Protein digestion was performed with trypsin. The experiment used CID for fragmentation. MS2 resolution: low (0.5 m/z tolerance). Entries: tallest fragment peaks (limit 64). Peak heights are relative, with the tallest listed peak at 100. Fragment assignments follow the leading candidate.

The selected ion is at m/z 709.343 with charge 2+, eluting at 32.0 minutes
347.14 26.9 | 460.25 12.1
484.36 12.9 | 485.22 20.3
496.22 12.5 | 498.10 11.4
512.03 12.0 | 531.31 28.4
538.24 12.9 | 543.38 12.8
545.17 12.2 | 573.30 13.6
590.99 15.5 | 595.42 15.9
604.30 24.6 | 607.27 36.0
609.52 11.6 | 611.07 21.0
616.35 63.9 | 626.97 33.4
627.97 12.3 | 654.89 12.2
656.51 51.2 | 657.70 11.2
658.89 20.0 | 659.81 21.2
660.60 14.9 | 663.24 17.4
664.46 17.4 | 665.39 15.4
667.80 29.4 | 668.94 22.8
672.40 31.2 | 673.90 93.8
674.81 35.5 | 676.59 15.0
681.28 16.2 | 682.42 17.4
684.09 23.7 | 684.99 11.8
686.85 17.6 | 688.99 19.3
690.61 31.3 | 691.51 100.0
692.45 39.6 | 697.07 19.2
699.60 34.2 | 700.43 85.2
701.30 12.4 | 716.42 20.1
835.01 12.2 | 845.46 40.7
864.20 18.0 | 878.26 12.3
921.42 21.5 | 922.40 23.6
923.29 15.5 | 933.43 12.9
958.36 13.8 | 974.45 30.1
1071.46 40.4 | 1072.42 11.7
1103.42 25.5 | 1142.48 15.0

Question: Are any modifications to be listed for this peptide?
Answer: None.

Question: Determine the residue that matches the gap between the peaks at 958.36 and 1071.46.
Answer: The interval measures 113.10 and matches leucine or isoleucine (L/I), residue mass 113.08.

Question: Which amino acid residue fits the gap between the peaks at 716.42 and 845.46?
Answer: For a gap of 129.04, the match is glutamate (E), with residue mass 129.04.

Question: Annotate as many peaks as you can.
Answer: {"y3 +AEK": 347.14, "y4 +L": 460.25, "y5 +A": 531.31, "y7 +GQ": 716.42, "y8 +E": 845.46, "y9 +E": 974.45, "y10 +E": 1103.42, "y11++ +Q": 616.35, "b5": 573.30, "b9": 958.36, "b10 +L": 1071.46, "b11 +A": 1142.48, "a5": 545.17, "precursor-H2O++": 700.43, "b10 iso1": 1072.42}

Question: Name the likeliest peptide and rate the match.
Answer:
#1 SVQEEEGQALAEK | near certain